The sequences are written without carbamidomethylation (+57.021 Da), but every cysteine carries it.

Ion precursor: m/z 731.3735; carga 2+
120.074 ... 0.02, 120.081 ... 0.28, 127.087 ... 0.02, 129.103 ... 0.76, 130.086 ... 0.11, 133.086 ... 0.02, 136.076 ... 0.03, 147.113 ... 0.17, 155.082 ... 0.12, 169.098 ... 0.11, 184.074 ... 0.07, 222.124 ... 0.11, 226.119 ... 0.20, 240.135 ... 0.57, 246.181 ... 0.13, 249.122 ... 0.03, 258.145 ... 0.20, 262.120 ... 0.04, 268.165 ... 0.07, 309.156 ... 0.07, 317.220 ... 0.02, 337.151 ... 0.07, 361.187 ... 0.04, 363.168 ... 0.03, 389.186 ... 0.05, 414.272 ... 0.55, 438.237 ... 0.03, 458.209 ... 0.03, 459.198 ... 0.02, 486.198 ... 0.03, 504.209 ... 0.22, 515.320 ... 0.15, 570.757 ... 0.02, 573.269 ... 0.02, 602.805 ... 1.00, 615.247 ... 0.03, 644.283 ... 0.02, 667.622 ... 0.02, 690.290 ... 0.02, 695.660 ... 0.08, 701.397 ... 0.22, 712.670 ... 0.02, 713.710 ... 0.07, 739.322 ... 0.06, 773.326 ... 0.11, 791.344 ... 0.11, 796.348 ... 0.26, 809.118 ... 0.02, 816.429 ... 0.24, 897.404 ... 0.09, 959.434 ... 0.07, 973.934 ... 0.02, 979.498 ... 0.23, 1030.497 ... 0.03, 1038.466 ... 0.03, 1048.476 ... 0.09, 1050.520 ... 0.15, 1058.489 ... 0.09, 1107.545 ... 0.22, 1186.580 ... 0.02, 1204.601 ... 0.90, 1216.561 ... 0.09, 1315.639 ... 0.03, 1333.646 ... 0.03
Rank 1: KEPGAYDWTPAVK - 99%
Modified residues: none
Chemical formula: C68H100N16O20
Theoretical neutral mass: 1460.7300 Da
Explained intensity: 77%
Bond coverage: 12 of 12
Source protein: Indolethylamine N-methyltransferase (INMT, O95050)
Protein positions: 100-112
Protein's organism: Homo sapiens
Measured neutral mass: 1460.732 Da
Fragment ions:
120.074 ... 0.02 <?>, 120.081 ... 0.28 <?>, 127.087 ... 0.02 <int(PG-CO)>, 129.103 ... 0.76 <y1-H2O>, 130.086 ... 0.11 <y1-NH3>, 133.086 ... 0.02 <?>, 136.076 ... 0.03 <imm(Y)>, 147.113 ... 0.17 <y1>, 155.082 ... 0.12 <int(PG)>, 169.098 ... 0.11 <int(PA)>, 184.074 ... 0.07 <?>, 222.124 ... 0.11 <?>, 226.119 ... 0.20 <int(PGA)>, 240.135 ... 0.57 <b2-H2O>, 246.181 ... 0.13 <y2>, 249.122 ... 0.03 <?>, 258.145 ... 0.20 <b2>, 262.120 ... 0.04 <?>, 268.165 ... 0.07 <int(PAV)>, 309.156 ... 0.07 <?>, 317.220 ... 0.02 <y3>, 337.151 ... 0.07 <?>, 361.187 ... 0.04 <?>, 363.168 ... 0.03 <?>, 389.186 ... 0.05 <int(PGAY)>, 414.272 ... 0.55 <y4>, 438.237 ... 0.03 <?>, 458.209 ... 0.03 <?>, 459.198 ... 0.02 <?>, 486.198 ... 0.03 <?>, 504.209 ... 0.22 <int(PGAYD)>, 515.320 ... 0.15 <y5>, 570.757 ... 0.02 <?>, 573.269 ... 0.02 <b10 2+>, 602.805 ... 1.00 <y11 2+>, 615.247 ... 0.03 <?>, 644.283 ... 0.02 <?>, 667.622 ... 0.02 <?>, 690.290 ... 0.02 <int(PGAYDW)>, 695.660 ... 0.08 <?>, 701.397 ... 0.22 <y6>, 712.670 ... 0.02 <?>, 713.710 ... 0.07 <?>, 739.322 ... 0.06 <?>, 773.326 ... 0.11 <?>, 791.344 ... 0.11 <?>, 796.348 ... 0.26 <?>, 809.118 ... 0.02 <?>, 816.429 ... 0.24 <y7>, 897.404 ... 0.09 <?>, 959.434 ... 0.07 <?>, 973.934 ... 0.02 <?>, 979.498 ... 0.23 <y8>, 1030.497 ... 0.03 <?>, 1038.466 ... 0.03 <?>, 1048.476 ... 0.09 <b9>, 1050.520 ... 0.15 <y9>, 1058.489 ... 0.09 <?>, 1107.545 ... 0.22 <y10>, 1186.580 ... 0.02 <y11-H2O>, 1204.601 ... 0.90 <y11>, 1216.561 ... 0.09 <b11>, 1315.639 ... 0.03 <b12>, 1333.646 ... 0.03 <y12>

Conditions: The origin of the sample is Homo sapiens. Protease for the digest: trypsin. Ion dissociation was performed by HCD.